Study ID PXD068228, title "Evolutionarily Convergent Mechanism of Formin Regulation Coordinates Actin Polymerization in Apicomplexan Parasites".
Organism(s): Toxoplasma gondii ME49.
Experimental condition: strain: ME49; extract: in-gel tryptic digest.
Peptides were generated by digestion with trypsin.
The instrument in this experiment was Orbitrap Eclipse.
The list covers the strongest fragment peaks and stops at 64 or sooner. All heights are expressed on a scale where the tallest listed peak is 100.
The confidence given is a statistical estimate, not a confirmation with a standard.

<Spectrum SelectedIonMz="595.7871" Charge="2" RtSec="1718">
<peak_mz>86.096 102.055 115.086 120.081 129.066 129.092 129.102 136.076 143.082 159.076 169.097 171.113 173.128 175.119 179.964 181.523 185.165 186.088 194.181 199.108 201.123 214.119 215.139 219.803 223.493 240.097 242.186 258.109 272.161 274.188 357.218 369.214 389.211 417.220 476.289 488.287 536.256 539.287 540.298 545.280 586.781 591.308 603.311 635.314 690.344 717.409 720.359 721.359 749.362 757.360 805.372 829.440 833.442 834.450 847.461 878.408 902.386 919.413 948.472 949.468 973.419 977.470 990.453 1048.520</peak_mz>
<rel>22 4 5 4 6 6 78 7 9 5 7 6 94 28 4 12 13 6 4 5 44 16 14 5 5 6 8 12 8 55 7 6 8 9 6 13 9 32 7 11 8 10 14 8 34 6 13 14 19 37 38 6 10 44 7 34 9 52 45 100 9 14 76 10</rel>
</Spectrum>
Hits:
1. SLANDSDVDVR	99%
Modifications: none
Calculated monoisotopic mass: 1189.5575 Da
Backbone bonds with an ion: 9 of 10
Protein: HEAT repeat-containing protein (TGME49_315670, S8EX93)
Species: Toxoplasma gondii
Measured neutral mass: 1189.560 Da
Stretches of unproven order: S1-L2
Ions assigned:
  86.096 immonium L/I
  173.128 a2
  175.119 y1
  186.088 AN internal
  201.123 b2
  272.161 b3
  274.188 y2
  389.211 y3
  488.287 y4
  586.781 prec-H2O 2+
  603.311 y5
  690.344 y6
  805.372 y7
  902.386 y8-NH3
  919.413 y8
  973.419 y9-NH3
  990.453 y9